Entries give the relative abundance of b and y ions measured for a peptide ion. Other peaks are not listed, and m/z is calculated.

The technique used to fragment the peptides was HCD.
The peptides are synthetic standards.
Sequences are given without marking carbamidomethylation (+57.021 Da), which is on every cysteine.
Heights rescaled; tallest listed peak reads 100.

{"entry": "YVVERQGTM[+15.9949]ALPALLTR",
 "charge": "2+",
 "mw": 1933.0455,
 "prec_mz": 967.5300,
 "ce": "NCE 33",
 "msms": [[175.119, 100, "y1"], [263.139, 47, "b2"], [276.167, 14, "y2"], [362.207, 7, "b3"], [389.251, 10, "y3"], [576.279, 14, "b10(2+)"], [632.821, 9, "b11(2+)"], [647.351, 34, "b5"], [670.425, 76, "y6"], [722.409, 32, "y13(2+)"], [783.509, 12, "y7"], [854.546, 31, "y8"], [933.479, 8, "b8"], [1159.650, 8, "y11"], [1264.635, 34, "b11"], [1287.709, 8, "y12"]]}

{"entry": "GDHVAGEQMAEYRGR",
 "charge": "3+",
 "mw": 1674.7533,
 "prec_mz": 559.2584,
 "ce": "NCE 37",
 "msms": [[175.119, 8, "y1"], [232.140, 5, "y2"], [276.156, 7, "y4(2+)"], [310.115, 43, "b3"], [409.183, 7, "b4"], [441.716, 2, "y7(2+)"], [505.745, 7, "y8(2+)"], [570.267, 4, "y9(2+)"], [598.777, 27, "y10(2+)"], [634.296, 100, "y11(2+)"], [666.284, 4, "b7"], [683.830, 51, "y12(2+)"]]}

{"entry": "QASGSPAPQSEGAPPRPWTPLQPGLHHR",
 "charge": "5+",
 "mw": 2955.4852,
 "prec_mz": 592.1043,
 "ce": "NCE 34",
 "msms": [[175.119, 20, "y1"], [200.103, 5, "b2"], [225.122, 5, "y3(2+)"], [287.135, 1, "b3"], [310.175, 2, "y5(2+)"], [312.178, 9, "y2"], [344.156, 3, "b4"], [358.701, 39, "y6(2+)"], [431.188, 15, "b5"], [449.237, 10, "y3"], [527.799, 4, "y9(2+)"], [562.321, 3, "y4"], [564.646, 2, "y14(3+)"], [596.997, 4, "y15(3+)"], [599.278, 20, "b7"], [619.342, 14, "y5"], [696.331, 4, "b8"], [716.395, 100, "y6"], [797.939, 4, "y13(2+)"], [844.454, 10, "y7"], [846.466, 7, "y14(2+)"], [894.992, 20, "y15(2+)"], [959.021, 11, "y17(2+)"], [1023.543, 3, "y18(2+)"], [1054.590, 5, "y9"], [1067.059, 5, "y19(2+)"]]}